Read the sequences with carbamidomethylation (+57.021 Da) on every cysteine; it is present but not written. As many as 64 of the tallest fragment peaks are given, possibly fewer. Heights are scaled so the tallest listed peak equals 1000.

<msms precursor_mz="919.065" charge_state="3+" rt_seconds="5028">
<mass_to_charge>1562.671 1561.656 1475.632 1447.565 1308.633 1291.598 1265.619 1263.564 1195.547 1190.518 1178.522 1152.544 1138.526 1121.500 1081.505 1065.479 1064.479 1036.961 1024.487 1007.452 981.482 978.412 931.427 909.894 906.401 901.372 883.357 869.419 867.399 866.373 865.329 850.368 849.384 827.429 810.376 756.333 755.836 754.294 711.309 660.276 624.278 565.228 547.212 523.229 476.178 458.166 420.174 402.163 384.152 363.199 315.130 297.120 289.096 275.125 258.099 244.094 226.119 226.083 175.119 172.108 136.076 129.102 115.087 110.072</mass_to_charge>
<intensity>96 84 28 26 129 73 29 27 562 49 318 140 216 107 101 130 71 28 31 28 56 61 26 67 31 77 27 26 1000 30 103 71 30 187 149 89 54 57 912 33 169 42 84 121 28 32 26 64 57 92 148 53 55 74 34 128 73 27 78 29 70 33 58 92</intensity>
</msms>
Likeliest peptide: SSSASYGGGFGGGSCQLGGGR[+0.9840]GVSTCSTR - 0.99
Mods: citrullination on R21
Matched intensity: 71%
Bonds covered: 15 of 28
Species: Homo sapiens
Neutral mass: 2754.173 Da
Peak labels: imm Y at 136.076, y1 at 175.119, b3-H2O at 244.094, internal-CQ at 289.096, b4-H2O at 315.130, y3 at 363.199, b5-H2O at 402.163, b5 at 420.174, y4 at 523.229, b6-H2O at 565.228, y5 at 624.278, y6 at 711.309, b9 at 754.294, y7 at 810.376, y8-H2O at 849.384, y8-NH3 at 850.368, y8 at 867.399, b10-H2O at 883.357, b10 at 901.372, y9-NH3 at 1007.452, y9 at 1024.487, y10-NH3 at 1064.479, y10 at 1081.505, y11-NH3 at 1121.500, y11 at 1138.526, y12-NH3 at 1178.522, y12 at 1195.547, y13-NH3 at 1291.598, y13 at 1308.633, b16 at 1447.565

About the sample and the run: Source species: Homo sapiens. Fragmentation used: HCD.